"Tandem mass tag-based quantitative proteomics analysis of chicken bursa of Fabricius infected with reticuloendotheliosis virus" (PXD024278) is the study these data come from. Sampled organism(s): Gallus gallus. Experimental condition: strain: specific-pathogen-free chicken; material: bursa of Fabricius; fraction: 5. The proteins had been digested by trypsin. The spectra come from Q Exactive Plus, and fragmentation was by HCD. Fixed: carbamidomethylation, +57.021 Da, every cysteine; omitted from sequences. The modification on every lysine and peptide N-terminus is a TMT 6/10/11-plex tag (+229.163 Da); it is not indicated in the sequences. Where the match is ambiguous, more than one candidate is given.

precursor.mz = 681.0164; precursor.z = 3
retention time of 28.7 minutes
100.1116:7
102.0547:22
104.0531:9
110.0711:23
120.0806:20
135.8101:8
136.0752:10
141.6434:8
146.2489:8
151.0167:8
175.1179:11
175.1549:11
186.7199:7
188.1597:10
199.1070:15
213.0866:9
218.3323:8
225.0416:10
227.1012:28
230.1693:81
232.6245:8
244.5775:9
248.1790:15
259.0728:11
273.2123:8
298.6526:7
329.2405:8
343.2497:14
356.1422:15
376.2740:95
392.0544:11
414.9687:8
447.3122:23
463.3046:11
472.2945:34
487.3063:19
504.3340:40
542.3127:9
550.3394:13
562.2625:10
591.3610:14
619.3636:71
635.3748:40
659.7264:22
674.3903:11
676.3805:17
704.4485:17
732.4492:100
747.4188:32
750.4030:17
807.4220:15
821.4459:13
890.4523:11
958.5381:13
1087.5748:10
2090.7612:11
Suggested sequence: LEFLPEEM(+15.99)GDMQK (confident)
PTMs: oxidation on M8
Elemental formula: C84[13C]8H147N17[15N]2O28S2
Calculated mass: 2040.0313 Da
Backbone bonds with an ion: 11 of 12
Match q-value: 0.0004
From protein: Erbin (ERBIN, A0A8V0YHK9)
Location: 357-369
Organism: Gallus gallus
Stretches of unproven order: P5-E6
Fragment ions:
| m/z | ion |
|---|---|
| 732.4492 | b4 |
| 376.2740 | y1 |
| 230.1693 | intact tag |
| 619.3636 | b3 |
| 635.3748 | y3 |
| 504.3340 | y2 |
| 472.2945 | b2 |
| 227.1012 | internal PE |
| 102.0547 | immonium E |
| 120.0806 | immonium F |
| 487.3063 | y2-NH3 |
| 704.4485 | a4 |
| 750.4030 | y4 |
| 807.4220 | y5 |
| 356.1422 | internal PEE |
| 199.1070 | internal PE-CO |
| 591.3610 | a3 |
| 343.2497 | b1 |
| 958.5381 | b6 |
| 890.4523 | y6-CH4SO |
| 1087.5748 | b7 |
| 104.0531 | immonium M |